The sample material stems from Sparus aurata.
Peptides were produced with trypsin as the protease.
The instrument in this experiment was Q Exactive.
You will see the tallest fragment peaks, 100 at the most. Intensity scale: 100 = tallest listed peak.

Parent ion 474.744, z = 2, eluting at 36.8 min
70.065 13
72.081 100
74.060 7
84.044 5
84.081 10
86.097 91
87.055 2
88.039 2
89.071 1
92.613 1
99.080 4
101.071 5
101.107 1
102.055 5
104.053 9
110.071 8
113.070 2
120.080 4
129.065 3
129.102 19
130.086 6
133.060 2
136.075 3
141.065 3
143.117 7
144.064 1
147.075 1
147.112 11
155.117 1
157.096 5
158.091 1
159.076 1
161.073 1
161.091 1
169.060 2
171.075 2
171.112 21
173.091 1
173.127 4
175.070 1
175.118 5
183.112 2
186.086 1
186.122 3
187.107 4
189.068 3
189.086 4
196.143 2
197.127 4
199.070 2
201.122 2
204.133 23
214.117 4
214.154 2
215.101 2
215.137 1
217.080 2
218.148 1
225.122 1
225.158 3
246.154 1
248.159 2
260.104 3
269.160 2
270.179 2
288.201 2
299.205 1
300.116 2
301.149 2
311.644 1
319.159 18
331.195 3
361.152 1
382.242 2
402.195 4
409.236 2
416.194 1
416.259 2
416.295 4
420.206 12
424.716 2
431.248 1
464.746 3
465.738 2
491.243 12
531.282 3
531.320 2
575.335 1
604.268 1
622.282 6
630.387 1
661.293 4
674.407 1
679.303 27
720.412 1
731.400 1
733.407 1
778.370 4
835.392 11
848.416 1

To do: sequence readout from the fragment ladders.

The precursor at m/z 474.744, charge 2+, has a neutral mass of 947.473 Da.

Here is the y series, read from the C-terminus and starting from water plus a proton (19.018):
y1 147.112: +128.094 = K
y2 204.133: +57.021 = G
y3 319.159: +115.026 = maybe D
y4 420.206: +101.047 = T
y5 491.243: +71.037 = A
y6 622.282: +131.039 = M
y7 679.303: +57.021 = G
y8 778.370: +99.067 = V
y9 835.392: +57.022 = G
From the final y ion to the full peptide (MH+): 113.09 = L/I

b ladder as read from the N-terminus, with a proton (1.007) as the base:
b2 171.112: +170.105 = a gap (could be A + V, or G + L/I, in either order)
b3 270.179: +99.067 = V

Result: LGVGMAT(115.026 Da)GK, incomplete where a mass is shown. I and L are not distinguished.

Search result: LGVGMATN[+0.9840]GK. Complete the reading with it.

115.026: N[+0.9840], 115.027 by calculation
The peptide's calculated mass is 947.475 Da.

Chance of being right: 99%
Explained peaks:
72.08 imm V
74.06 imm T
84.08 imm K-NH3
86.10 imm L/I
101.11 imm K
104.05 imm M
129.10 y1-H2O
130.09 y1-NH3
143.12 a2
147.11 y1
157.10 internal-GV
161.07 internal-GM-CO
171.11 b2
173.09 internal-AT
186.12 y2-H2O
187.11 y2-NH3
189.07 internal-GM
189.09 internal-TN[+0.9840]-CO
199.07 internal-TN[+0.9840]-H2O
204.13 y2
214.12 internal-GVG
217.08 internal-TN[+0.9840]
260.10 internal-GMA
270.18 b3
301.15 y3-H2O
311.64 y6++
319.16 y3
361.15 internal-GMAT
402.20 y4-H2O
420.21 y4
465.74 p-H2O++
491.24 y5
604.27 y6-H2O
622.28 y6
661.29 y7-H2O
679.30 y7
778.37 y8
835.39 y9